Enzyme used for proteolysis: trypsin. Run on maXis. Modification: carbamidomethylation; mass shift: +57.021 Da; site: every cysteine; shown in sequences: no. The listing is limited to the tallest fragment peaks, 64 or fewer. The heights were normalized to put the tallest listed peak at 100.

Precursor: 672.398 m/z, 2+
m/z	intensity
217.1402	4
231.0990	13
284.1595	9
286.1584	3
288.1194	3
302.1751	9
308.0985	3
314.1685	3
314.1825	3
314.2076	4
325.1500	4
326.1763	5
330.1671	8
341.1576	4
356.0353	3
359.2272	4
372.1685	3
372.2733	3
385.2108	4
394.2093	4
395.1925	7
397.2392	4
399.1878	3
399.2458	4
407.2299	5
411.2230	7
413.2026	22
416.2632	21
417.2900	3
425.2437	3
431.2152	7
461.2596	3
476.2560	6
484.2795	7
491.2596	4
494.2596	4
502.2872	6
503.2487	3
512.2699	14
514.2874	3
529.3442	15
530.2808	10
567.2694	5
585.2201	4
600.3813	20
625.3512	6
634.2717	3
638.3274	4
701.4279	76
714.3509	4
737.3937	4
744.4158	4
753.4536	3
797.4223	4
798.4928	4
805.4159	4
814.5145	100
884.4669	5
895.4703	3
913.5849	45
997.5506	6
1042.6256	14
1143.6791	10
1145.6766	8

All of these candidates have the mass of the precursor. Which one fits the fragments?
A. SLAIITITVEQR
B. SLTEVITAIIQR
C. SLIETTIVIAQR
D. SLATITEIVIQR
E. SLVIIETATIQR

Candidate B. The b and y ion matches total 1 for A, 12 for B, 2 for C, 2 for D and 2 for E.

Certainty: 99%
Peak annotations: 231.0990 is int TE, 284.1595 is b3-H2O, 302.1751 is b3, 314.2076 is int VIT, 330.1671 is int TEV, 399.2458 is y7-NH3++, 413.2026 is b4-H2O, 416.2632 is y3, 431.2152 is b4, 502.2872 is a5, 512.2699 is b5-H2O, 529.3442 is y4, 530.2808 is b5, 600.3813 is y5, 625.3512 is b6-H2O, 701.4279 is y6, 744.4158 is b7, 814.5145 is y7, 913.5849 is y8, 1042.6256 is y9, 1143.6791 is y10